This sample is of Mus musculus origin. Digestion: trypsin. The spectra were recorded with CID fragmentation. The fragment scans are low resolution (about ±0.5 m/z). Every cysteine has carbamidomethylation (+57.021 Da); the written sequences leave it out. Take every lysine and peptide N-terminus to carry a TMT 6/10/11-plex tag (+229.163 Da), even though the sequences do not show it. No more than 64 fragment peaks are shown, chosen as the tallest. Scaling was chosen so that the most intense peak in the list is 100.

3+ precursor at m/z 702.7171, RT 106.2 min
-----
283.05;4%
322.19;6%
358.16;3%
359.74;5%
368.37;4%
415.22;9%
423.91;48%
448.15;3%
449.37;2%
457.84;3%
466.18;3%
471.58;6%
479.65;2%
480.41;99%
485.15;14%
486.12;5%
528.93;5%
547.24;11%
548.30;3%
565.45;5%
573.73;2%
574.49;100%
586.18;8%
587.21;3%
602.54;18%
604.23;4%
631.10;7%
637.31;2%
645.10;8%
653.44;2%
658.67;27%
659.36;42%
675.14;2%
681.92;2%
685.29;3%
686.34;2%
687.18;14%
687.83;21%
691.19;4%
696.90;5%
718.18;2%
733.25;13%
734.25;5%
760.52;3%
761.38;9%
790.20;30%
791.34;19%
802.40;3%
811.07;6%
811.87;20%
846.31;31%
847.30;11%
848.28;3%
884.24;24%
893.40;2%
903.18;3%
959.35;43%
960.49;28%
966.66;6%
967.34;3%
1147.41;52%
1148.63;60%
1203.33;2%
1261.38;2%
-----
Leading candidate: AFVGNQLPFIGFTYFR
Confidence in the match: 0.99
Mods: only the fixed ones; Chemical formula: C101[13C]4H149N22[15N]O23; Intensity explained: 72%; Bond coverage: 12 of 15; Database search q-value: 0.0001
Peak identities:
322.19: y2
485.15: y3
586.18: y4
733.25: y5
790.20: y6
1147.41: y9
574.49: y9 2+
448.15: b2
547.24: b3
604.23: b4
718.18: b5
846.31: b6
423.91: b6 2+
959.35: b7
480.41: b7 2+
602.54: b9 2+
659.36: b10 2+
687.83: b11 2+
761.38: b12 2+
811.87: b13 2+
802.40: b13-H2O 2+
486.12: y3 isotope
548.30: b3 isotope
587.21: y4 isotope
734.25: y5 isotope
791.34: y6 isotope
847.30: b6 isotope
960.49: b7 isotope